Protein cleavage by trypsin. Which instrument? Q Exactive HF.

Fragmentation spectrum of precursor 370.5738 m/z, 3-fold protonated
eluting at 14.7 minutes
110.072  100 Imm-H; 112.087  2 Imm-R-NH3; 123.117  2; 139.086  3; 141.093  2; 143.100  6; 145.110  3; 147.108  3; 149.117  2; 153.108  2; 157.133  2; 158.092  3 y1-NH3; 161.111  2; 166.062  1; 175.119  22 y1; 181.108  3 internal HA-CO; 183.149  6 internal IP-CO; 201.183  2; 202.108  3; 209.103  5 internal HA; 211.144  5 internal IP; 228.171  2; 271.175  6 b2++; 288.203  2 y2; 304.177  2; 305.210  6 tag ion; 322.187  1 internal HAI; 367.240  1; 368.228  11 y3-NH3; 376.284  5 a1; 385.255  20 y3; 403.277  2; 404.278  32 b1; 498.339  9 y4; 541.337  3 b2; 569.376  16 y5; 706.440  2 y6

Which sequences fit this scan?
[iTRAQ8plex]-VHAIPLR
Confidence in the match: confident, 99%

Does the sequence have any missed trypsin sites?
No, none.

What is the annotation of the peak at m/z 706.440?
You are looking at y6 at m/z 706.440, which corresponds to the last 6 residues (HAIPLR), charge 1+.

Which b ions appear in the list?
b1 and b2.